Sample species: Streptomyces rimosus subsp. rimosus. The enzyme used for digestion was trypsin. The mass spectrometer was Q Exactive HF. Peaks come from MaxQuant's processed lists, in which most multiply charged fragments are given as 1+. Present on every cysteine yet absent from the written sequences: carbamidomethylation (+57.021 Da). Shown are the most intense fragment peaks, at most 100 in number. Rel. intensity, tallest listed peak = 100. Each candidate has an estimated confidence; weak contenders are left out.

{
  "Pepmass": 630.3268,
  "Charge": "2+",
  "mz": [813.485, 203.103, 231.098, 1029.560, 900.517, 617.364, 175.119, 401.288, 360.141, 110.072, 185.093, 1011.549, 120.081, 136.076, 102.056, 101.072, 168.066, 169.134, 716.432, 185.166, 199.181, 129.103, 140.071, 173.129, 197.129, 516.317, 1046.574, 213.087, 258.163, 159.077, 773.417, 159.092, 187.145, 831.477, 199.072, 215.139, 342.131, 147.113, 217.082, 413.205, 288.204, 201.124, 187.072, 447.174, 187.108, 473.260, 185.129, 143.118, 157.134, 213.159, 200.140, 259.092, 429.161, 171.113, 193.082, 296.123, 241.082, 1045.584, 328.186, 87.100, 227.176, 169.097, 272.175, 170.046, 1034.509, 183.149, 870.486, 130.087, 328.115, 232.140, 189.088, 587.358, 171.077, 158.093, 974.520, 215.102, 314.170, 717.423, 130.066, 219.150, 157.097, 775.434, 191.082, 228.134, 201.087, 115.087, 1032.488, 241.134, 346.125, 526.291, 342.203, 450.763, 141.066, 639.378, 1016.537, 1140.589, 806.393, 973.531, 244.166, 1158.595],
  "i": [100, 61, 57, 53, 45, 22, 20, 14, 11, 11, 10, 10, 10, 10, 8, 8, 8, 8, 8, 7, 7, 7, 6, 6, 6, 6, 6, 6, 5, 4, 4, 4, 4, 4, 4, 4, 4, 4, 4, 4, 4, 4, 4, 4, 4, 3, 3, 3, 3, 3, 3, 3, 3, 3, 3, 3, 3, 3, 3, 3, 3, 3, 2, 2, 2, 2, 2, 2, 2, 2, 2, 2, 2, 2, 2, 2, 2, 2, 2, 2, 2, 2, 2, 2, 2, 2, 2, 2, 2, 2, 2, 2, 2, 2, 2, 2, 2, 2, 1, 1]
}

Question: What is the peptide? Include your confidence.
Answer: TEESPVTDLLR
Match confidence: very strong

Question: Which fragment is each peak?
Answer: 813.485 = y7; 203.103 = a2; 231.098 = b2; 1029.560 = y9; 900.517 = y8; 617.364 = y5; 175.119 = y1; 401.288 = y3; 360.141 = b3; 185.093 = int SP; 1011.549 = y9-H2O; 102.056 = E immonium; 169.134 = int PV-CO; 716.432 = y6; 199.181 = int LL-CO; 173.129 = int VT-CO; 197.129 = int PV; 516.317 = y4; 213.087 = b2-H2O; 199.072 = int ES-H2O; 342.131 = b3-H2O; 217.082 = int ES; 413.205 = int ESPV; 288.204 = y2; 201.124 = int VT; 447.174 = b4; 259.092 = int EE; 429.161 = b4-H2O; 241.082 = int EE-H2O; 227.176 = int LL; 328.115 = int EES-H2O; 189.088 = int ES-CO; 158.093 = y1-NH3; 157.097 = int SP-CO; 346.125 = int EES; 526.291 = int PVTDL; 342.203 = int DLL; 450.763 = y8++; 1140.589 = y10-H2O; 1158.595 = y10